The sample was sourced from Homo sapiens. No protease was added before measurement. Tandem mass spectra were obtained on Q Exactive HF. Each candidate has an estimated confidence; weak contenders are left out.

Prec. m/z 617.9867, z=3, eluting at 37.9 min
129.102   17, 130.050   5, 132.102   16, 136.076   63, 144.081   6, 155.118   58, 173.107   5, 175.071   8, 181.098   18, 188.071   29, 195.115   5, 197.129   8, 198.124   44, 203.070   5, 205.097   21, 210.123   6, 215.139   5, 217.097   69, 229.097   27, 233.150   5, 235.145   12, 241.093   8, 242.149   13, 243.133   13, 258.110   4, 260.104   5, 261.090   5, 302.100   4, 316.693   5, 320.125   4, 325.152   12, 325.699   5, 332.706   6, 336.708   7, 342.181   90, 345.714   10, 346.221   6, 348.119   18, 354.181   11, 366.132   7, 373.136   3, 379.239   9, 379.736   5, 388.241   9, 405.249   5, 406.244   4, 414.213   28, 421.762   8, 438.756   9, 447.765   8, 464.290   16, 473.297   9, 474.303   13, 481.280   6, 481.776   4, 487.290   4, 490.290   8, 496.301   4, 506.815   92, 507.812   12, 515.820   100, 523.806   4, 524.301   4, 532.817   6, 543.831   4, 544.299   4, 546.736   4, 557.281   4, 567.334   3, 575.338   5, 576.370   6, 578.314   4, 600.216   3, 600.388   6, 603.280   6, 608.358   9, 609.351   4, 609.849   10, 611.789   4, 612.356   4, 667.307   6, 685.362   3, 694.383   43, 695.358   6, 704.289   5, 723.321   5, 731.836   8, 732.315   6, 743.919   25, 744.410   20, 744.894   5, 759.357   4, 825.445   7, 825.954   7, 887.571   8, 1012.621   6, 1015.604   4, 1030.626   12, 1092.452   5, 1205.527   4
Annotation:
y1: 132.102
y2: 233.150
y8: 887.571
y10(2+): 543.831
y11(2+): 608.358
y13(2+): 694.383
y14(2+): 743.919
y15(2+): 825.445
b2: 203.070
b3: 366.132
y2-H2O: 215.139
b3-H2O: 348.119
a2: 175.071
immonium Y: 136.076
Candidates, best first: {"DSYVGDEAQSKRGILTL": "99%"}
Mods: none
Elemental formula: C79H130N22O29
Cleavages seen: 8 of 16